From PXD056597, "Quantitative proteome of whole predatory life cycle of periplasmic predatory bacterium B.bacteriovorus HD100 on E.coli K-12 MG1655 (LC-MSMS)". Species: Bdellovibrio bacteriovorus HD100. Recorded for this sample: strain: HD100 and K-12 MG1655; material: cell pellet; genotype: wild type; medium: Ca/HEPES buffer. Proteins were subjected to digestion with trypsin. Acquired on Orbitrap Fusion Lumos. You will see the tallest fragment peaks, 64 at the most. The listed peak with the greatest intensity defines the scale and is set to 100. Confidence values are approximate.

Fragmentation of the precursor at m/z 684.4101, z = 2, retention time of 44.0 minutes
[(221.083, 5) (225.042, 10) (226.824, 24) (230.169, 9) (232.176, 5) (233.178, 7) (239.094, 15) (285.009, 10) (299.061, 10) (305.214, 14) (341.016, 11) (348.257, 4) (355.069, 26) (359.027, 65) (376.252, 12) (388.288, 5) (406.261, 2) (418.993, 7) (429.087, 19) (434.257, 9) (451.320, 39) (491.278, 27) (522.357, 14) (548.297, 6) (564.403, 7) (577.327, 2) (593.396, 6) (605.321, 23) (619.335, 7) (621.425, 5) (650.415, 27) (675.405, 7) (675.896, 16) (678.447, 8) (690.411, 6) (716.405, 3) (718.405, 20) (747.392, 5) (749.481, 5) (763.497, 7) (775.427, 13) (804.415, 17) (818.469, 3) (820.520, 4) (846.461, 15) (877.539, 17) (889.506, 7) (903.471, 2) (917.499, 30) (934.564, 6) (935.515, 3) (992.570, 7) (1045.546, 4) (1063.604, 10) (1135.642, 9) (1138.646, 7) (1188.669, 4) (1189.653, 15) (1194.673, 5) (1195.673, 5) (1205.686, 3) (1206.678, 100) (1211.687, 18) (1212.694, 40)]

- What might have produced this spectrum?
  1. [+304.2071]-ADNIGAAK[+304.2071] | 99%

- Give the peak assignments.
  y1 451.320; y2 522.357; y3 593.396; y4 650.415; y5 763.497; y6 877.539; y7 992.570; b1 376.252; b2 491.278; b3 605.321; b4 718.405; b5 775.427; b6 846.461; b7 917.499; a1 348.257; a3 577.327; a4 690.411; a6 818.469; a7 889.506; p-18^2 675.405; p-17^2 675.896; tag ion 305.214
Probable co-eluting peptide: [+304.2071]-ENAANIK[+304.2071], 2+, precursor 684.41. Ions: b2 548.297; y2 564.403; b3 619.335; y3 678.447; y4 749.481; b5 804.415; y5 820.520; y6 934.564